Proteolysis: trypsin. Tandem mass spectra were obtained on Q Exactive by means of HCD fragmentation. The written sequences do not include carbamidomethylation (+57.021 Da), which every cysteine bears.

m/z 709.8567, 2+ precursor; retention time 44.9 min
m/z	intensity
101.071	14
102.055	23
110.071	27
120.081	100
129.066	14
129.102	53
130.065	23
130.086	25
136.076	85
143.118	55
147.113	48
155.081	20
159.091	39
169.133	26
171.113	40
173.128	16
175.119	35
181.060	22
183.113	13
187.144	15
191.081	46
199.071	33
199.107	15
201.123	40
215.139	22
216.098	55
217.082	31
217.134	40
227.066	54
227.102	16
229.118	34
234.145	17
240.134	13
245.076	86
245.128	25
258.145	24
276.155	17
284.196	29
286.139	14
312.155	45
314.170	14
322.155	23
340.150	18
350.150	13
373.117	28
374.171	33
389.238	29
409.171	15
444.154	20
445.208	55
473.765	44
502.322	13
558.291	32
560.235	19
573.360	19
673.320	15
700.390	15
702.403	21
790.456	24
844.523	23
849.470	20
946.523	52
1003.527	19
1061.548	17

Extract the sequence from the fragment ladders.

Precursor at m/z 709.8567 and 2+, hence neutral mass 1417.699 Da.

y series, C-terminal residue first, counted from water plus a proton (19.018):
y1 147.113: +128.095 = K
y2 276.155: +129.042 = E
y3 389.238: +113.083 = L/I
y4 502.322: +113.084 = L/I
y5 573.360: +71.038 = A
y6 702.403: +129.043 = E
y7 849.470: +147.067 = F
y8 946.523: +97.053 = P
y9 1061.548: +115.025 = D
Last y ion to whole peptide (MH+): 357.16 = a gap that this step does not resolve

Together the steps give [gap 357.16]DPFEALLEK, with each open stretch written as its mass. L stands for leucine or isoleucine, which have the same mass.

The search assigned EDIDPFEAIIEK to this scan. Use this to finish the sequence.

Gap 357.16 -> EDI (357.154)
Its calculated mass is 1417.698 Da, and the precursor gives 1417.699.

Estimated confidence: confident
Peak annotations: 102.055: a1 | 120.081: Imm-F | 129.102: y1-H2O | 130.086: y1-NH3 | 147.113: y1 | 217.082: a2 | 227.066: b2-H2O | 245.076: b2 | 258.145: y2-H2O | 276.155: y2 | 314.170: int(EAI) | 340.150: b3-H2O | 374.171: int(PFE) | 389.238: y3 | 445.208: int(PFEA) | 473.765: y8 2+ | 502.322: y4 | 558.291: int(PFEAI) | 573.360: y5 | 702.403: y6 | 849.470: y7 | 946.523: y8 | 1061.548: y9